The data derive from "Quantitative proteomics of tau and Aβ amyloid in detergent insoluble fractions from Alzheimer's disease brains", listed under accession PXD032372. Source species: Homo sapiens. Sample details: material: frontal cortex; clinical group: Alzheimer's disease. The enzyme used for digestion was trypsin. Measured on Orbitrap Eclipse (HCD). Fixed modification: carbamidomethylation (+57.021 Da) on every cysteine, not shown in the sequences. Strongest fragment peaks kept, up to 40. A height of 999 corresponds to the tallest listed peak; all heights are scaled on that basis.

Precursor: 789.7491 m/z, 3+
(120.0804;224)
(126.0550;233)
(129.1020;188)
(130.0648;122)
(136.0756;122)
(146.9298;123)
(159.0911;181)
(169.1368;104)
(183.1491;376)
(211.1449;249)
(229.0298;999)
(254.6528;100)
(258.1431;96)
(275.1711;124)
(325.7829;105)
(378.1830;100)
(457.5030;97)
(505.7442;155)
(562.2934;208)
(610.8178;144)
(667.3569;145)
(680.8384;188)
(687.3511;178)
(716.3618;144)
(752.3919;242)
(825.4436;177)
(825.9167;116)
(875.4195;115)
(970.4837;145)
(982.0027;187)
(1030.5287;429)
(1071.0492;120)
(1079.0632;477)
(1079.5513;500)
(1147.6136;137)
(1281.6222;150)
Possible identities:
1) LPPPPGCPPGLHLLMLDTWQK - high, 90%
Modifications: only the fixed ones
Molecular formula: C110H171N27O27S2
Mass error: -1.0 ppm
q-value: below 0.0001
Taxon: Homo sapiens
Measured neutral mass: 2366.225 Da
Order not fixed by the main ion series: L1-P2, P5-G10, L11-H12, L14-D17, T18-W19, Q20-K21
Labelled peaks:
* 275.17 = y2
* 562.29 = y4
* 1147.61 = y9
* 982.00 = y17(2+)
* 1030.53 = y18(2+)
* 687.35 = y18(3+)
* 1079.06 = y19(2+)
* 211.14 = b2
* 970.48 = b10
* 610.82 = b12(2+)
* 667.36 = b13(2+)
* 129.10 = y1-H2O
* 258.14 = y2-NH3
* 183.15 = a2
* 159.09 = Imm-W